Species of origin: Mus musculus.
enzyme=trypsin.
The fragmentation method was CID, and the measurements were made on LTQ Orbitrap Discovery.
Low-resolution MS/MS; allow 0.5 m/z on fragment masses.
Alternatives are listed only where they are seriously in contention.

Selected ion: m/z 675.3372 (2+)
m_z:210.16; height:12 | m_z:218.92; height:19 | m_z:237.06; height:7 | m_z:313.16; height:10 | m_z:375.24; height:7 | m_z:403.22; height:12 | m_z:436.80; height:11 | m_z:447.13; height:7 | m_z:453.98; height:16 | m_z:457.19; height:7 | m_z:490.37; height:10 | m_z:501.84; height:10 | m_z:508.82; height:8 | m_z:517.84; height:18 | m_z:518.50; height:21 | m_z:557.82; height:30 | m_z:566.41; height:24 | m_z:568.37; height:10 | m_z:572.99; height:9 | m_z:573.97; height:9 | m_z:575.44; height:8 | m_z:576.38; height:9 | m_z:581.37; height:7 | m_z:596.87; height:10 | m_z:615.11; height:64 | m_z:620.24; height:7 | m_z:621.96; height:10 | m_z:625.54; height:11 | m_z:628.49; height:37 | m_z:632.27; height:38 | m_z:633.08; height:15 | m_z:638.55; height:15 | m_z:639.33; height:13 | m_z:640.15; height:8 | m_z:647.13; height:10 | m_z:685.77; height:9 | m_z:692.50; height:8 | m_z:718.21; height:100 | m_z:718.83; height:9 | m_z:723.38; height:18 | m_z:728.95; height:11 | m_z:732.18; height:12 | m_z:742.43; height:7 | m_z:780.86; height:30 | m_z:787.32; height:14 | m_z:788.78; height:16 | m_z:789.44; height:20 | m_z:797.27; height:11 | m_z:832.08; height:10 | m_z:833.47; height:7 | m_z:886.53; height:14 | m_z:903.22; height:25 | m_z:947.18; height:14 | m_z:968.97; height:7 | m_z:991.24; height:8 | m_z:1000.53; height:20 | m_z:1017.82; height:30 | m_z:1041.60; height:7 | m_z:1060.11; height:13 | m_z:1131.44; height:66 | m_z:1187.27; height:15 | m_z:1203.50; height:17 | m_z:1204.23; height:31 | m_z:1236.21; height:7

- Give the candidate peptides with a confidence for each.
  AFLDNAAEDLE[+14.0157]K (90%)

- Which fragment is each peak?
  b2 (218.92) | y3 (403.22) | b4 (447.13) | y10(2+) (566.41) | b6-NH3 (615.11) | b6 (632.27) | b6+i (633.08) | y5 (647.13) | y6 (718.21) | y7 (789.44) | b8 (832.08) | y8 (903.22) | b9 (947.18) | y10 (1131.44) | b11 (1203.50)

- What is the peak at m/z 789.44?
  The signal at m/z 789.44 is annotated y7: the last 7 residues (AAEDLEK), charge 1+.

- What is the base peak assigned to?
  m/z 718.21 is assigned as y6, that is, the last 6 residues (AEDLEK), charge 1+.

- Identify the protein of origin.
  Ryanodine receptor 2 (Ryr2, E9Q401), residues 3058 to 3069.

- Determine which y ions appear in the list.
  y3, y5, y6, y7, y8 and y10.